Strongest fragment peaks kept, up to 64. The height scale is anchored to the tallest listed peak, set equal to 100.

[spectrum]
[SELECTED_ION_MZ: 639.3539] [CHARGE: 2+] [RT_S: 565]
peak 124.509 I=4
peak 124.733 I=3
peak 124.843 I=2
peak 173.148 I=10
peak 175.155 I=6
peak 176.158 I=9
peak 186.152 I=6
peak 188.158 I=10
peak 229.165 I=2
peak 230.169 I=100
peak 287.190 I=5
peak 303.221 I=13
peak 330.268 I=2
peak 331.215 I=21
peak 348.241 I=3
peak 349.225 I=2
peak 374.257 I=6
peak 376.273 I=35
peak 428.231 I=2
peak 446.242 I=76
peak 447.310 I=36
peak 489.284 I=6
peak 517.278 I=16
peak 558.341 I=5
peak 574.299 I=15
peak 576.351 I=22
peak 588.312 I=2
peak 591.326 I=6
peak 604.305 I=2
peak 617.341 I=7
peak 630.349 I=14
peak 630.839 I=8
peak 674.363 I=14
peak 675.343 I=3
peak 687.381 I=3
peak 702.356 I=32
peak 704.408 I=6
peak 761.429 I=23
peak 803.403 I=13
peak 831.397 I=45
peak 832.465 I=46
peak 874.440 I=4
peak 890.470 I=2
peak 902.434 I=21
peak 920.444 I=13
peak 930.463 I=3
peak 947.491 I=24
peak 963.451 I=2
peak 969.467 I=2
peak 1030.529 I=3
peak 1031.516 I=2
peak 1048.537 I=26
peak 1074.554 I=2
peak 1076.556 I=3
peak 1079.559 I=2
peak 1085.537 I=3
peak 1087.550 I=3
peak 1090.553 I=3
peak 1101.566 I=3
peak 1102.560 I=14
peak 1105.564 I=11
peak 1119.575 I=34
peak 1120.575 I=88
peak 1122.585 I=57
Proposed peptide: (tmt)-TDAGQEAK(tmt)
Assignment confidence: very strong, 99%
Chemical formula: C48[13C]8H94N12[15N]2O19
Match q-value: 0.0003
Labelled peaks:
230.17  intact tag
303.22  a1
331.22  b1
376.27  y1
428.23  b2-H2O
446.24  b2
447.31  y2
489.28  a3
517.28  b3
558.34  y3-H2O
574.30  b4
576.35  y3
630.35  precursor-H2O++
630.84  precursor-NH3++
674.36  a5
687.38  y4-NH3
702.36  b5
704.41  y4
761.43  y5
803.40  a6
831.40  b6
832.47  y6
874.44  a7
902.43  b7
930.46  y7-NH3
947.49  y7

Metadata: The enzyme used for digestion was trypsin. MS/MS fragmentation: HCD.